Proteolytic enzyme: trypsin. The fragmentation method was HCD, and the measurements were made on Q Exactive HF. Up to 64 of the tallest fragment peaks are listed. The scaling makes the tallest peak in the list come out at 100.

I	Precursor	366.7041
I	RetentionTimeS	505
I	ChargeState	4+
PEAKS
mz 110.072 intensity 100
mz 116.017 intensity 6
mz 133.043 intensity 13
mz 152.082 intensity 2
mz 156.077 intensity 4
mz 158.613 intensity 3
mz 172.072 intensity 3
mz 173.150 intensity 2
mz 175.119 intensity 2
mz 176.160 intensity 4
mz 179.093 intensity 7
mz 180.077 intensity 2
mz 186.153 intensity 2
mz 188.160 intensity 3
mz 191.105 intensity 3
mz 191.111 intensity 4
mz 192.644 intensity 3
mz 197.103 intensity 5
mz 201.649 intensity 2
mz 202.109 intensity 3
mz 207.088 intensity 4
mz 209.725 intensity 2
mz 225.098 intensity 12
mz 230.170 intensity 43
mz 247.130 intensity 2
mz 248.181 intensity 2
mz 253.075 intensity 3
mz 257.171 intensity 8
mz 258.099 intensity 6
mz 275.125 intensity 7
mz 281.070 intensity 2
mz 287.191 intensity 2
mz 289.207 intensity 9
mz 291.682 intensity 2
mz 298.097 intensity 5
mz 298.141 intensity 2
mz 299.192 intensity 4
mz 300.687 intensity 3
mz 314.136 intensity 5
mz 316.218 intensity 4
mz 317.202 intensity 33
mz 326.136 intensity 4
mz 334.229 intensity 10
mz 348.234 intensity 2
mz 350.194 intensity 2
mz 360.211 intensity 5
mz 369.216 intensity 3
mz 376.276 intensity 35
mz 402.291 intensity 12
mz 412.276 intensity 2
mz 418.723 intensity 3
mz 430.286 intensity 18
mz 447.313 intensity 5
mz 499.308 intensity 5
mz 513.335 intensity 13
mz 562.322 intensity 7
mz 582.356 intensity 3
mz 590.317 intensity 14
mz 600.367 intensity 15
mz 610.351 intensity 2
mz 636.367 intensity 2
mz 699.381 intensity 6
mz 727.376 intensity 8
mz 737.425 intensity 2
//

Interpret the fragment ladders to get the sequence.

Given a precursor m/z of 366.7041 and a charge of 4+, the neutral mass equals 1462.787 Da.

y ladder from the C-terminus, baseline water + proton = 19.018:
y1 376.276: +357.258 = K(+229.16)
y2 513.335: +137.059 = H
y3 600.367: +87.032 = S
y4 737.425: +137.058 = H
Difference between MH+ and the last y ion: 726.37 = an unread stretch

From the N-terminus, the b series, with one proton (1.007) as its origin:
b1 317.202: +316.195 = S with the terminal +229.16
b2 430.286: +113.084 = L/I
b3 590.317: +160.031 = C(+57.02)
b4 727.376: +137.059 = H

The peptide comes out as [TMT6plex]-SIC[Carbamidomethyl]HHSHK[TMT6plex], calculated mass 1462.787 Da. The masses do not tell L from I, so that choice is not read from the ladders.

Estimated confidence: near certain
Fragment matches:
110.072,imm H
133.043,imm C(cam)
197.103,int HS-CO
207.088,int HS-H2O
225.098,int HS
230.170,tag ion
247.130,int HH-CO
257.171,y2++
275.125,int HH
289.207,a1
291.682,y3-H2O++
298.097,int C[Carbamidomethyl]H
300.687,y3++
317.202,b1
360.211,y4-H2O++
369.216,y4++
376.276,y1
402.291,a2
412.276,b2-H2O
430.286,b2
513.335,y2
562.322,a3
582.356,y3-H2O
590.317,b3
600.367,y3
699.381,a4
727.376,b4
737.425,y4